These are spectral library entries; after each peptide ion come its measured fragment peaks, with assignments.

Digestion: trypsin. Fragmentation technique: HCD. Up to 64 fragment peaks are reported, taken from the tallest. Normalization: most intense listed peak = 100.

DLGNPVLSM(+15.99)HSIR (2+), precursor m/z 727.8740
-----
- [106.917,6%]
- [110.071,9%] H immonium
- [113.875,6%]
- [115.118,6%]
- [120.081,12%]
- [129.102,22%]
- [136.075,12%]
- [136.679,6%]
- [144.261,8%]
- [147.113,15%]
- [160.475,9%]
- [169.133,15%] internal PV-CO
- [173.128,38%]
- [175.119,24%] y1
- [178.258,19%]
- [183.077,9%]
- [186.123,8%]
- [197.128,16%] internal PV
- [201.123,76%] a2
- [229.118,46%] b2
- [234.144,13%]
- [286.140,28%] b3
- [355.161,19%]
- [375.236,17%] y3
- [400.182,20%] b4
- [413.211,10%]
- [511.746,10%]
- [528.287,74%] y9++
- [561.175,10%]
- [571.523,10%]
- [579.276,13%] b6-NH3
- [585.315,12%] y10++
- [595.331,12%] y5-CH4SO
- [613.822,14%] y11++
- [619.315,10%]
- [670.359,12%] y12++
- [675.838,16%]
- [682.363,25%] y6-CH4SO
- [695.880,10%] parent-CH4SO++
- [696.379,11%] parent-CH4SO++ 13C
- [709.376,12%] b7
- [718.857,13%] parent-H2O++
- [719.363,23%] parent-NH3++
- [746.362,59%] y6
- [795.452,14%] y7-CH4SO
- [796.441,13%]
- [859.450,50%] y7
- [958.517,23%] y8
- [991.563,68%] y9-CH4SO
- [1055.564,100%] y9
- [1252.661,12%]
-----
Conf.: very strong, 98%

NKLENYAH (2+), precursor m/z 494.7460
-----
- [84.080,7%] K-NH3 immonium
- [86.096,3%] L/I immonium
- [110.071,16%] H immonium
- [129.102,40%]
- [136.075,5%] Y immonium
- [156.076,100%] y1
- [184.107,15%]
- [189.086,3%]
- [197.165,3%]
- [198.123,9%]
- [208.108,3%]
- [209.092,40%]
- [224.175,3%]
- [225.133,5%] b2-H2O
- [226.118,30%] b2-NH3
- [227.114,28%] y2
- [243.144,24%] b2
- [244.093,2%] internal EN
- [252.170,6%]
- [321.192,5%]
- [338.219,9%] b3-H2O
- [339.203,9%] b3-NH3
- [356.229,17%] b3
- [357.180,4%]
- [389.145,3%] internal ENY-H2O
- [390.176,9%] y3
- [407.157,4%] internal ENY
- [428.213,3%]
- [429.211,6%] y7-NH3++
- [437.724,19%] y7++
- [442.717,28%]
- [468.715,4%]
- [477.232,8%]
- [477.722,6%]
- [478.206,6%]
- [485.272,6%] b4
- [485.750,3%]
- [486.235,23%] parent-NH3++
- [492.246,4%]
- [504.220,12%] y4
- [505.230,3%]
- [520.244,3%]
- [546.253,3%]
- [563.288,3%]
- [574.246,3%]
- [591.277,5%]
- [599.311,3%] b5
- [615.252,10%] y5-H2O
- [616.243,3%]
- [633.261,38%] y5
- [658.317,4%]
- [686.339,4%]
- [701.351,3%]
- [719.363,3%]
- [728.346,4%]
- [729.346,11%]
- [745.356,3%] b6-NH3
- [746.343,62%] y6
- [762.378,3%] b6
- [776.425,3%]
- [788.407,3%]
- [799.391,5%]
- [816.379,6%] b7-NH3
- [833.414,7%] b7
-----
Conf.: very strong, 99%